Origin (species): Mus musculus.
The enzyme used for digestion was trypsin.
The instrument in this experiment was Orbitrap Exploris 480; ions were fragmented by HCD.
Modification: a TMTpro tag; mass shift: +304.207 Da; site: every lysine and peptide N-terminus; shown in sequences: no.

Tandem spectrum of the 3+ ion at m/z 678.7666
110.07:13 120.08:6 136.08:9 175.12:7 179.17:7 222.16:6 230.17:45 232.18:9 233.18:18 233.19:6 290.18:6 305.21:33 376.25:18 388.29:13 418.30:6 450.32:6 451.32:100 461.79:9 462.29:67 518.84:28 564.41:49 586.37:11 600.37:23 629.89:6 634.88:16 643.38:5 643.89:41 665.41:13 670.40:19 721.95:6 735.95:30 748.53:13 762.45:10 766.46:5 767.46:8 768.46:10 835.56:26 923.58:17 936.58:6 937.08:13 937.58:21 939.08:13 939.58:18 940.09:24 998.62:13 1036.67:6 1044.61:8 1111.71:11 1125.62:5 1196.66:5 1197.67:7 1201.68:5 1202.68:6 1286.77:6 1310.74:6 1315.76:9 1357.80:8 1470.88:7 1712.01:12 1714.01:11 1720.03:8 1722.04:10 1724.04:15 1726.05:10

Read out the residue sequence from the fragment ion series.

The precursor ion at m/z 678.7666 carries charge 3+, so its neutral mass is 2033.278 Da.

Series: y; read from: C-terminus; start: water plus a proton (19.018):
y1 451.32: +432.30 = K(+304.21)
y2 564.41: +113.09 = L/I
y4 748.53: +184.12 = possibly A + L/I (order not shown)
y5 835.56: +87.03 = S
y6 998.62: +163.06 = Y
y7 1111.71: +113.09 = L/I
From the last y ion to the intact peptide (MH+): 922.58 = possibly K(+304.21) + W, after taking off the terminal +304.21 (order not shown)

For the b series, read from the N-terminus and start from a proton (1.007):
b1 376.25: +375.24 = A with the terminal +304.21
b3 923.58: +547.33 = possibly D + K(+304.21) (order not shown)
b4 1036.67: +113.09 = L/I
b6 1286.77: +250.10 = possibly S + Y (order not shown)
b7 1357.80: +71.03 = A
b8 1470.88: +113.08 = L/I
The last b ion falls 545.39 short of MH+ minus water, which corresponds to possibly K(+304.21) + L/I (order not shown)

Reading, N- to C-terminus: A{547.33}LYSALLK (unresolved stretches are given as masses). L is written for L/I.

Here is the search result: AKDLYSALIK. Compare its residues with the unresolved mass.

547.33: K[+304.2071]D, 547.329 by calculation
Whole peptide: calculated 2033.271 Da, measured 2033.278.

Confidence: secure, 99%
Interpreted peaks:
  136.08 imm. Y
  305.21 tag ion
  376.25 b1
  451.32 y1
  462.29 b3(2+)
  518.84 b4(2+)
  564.41 y2
  600.37 b5(2+)
  634.88 b6-H2O(2+)
  643.89 b6(2+)
  670.40 b7-H2O(2+)
  735.95 b8(2+)
  748.53 y4
  835.56 y5
  923.58 b3
  998.62 y6
  1036.67 b4
  1111.71 y7
  1286.77 b6
  1357.80 b7
  1470.88 b8